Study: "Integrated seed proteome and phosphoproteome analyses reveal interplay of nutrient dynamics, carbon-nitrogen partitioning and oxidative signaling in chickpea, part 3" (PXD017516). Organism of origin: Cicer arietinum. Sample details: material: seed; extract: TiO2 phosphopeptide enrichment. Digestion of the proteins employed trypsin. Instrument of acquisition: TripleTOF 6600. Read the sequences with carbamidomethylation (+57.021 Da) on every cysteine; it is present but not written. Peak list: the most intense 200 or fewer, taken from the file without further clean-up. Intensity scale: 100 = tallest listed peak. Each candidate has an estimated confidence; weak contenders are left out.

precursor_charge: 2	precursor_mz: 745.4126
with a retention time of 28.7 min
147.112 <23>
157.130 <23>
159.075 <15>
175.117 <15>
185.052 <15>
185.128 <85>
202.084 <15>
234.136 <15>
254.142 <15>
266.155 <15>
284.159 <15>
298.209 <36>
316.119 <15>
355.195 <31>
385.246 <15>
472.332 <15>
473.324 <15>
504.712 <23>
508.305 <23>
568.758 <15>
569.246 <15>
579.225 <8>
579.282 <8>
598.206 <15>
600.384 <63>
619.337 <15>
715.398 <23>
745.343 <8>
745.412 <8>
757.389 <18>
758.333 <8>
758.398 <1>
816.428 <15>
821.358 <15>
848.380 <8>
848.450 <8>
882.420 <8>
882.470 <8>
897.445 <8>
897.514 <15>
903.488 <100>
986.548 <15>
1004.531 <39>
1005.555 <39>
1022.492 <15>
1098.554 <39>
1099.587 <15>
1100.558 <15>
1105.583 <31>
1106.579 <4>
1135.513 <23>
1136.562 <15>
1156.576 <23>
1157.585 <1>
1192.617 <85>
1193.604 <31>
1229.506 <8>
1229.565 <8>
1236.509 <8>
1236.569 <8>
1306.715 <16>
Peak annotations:
y1 175.12
y4 472.33
y6 600.38
y7 715.40
y9 903.49
y10 1004.53
y11 1105.58
y12 1192.62
b2 185.13
b3 298.21
b4 385.25
prec++ 745.41
y11 M+1 1106.58
Proposed peptide: ALLSTTSTDGAAILR
Match probability: 0.99
Precursor mass error: -2.8 ppm
Matched intensity: 41%
Backbone bonds with an ion: 9 of 14
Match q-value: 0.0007
Protein: HECT-type E3 ubiquitin transferase (LOC101507659, A0A1S2XJW6)
Location: 3087-3101
Protein's organism: Cicer arietinum
Measured neutral mass: 1488.811 Da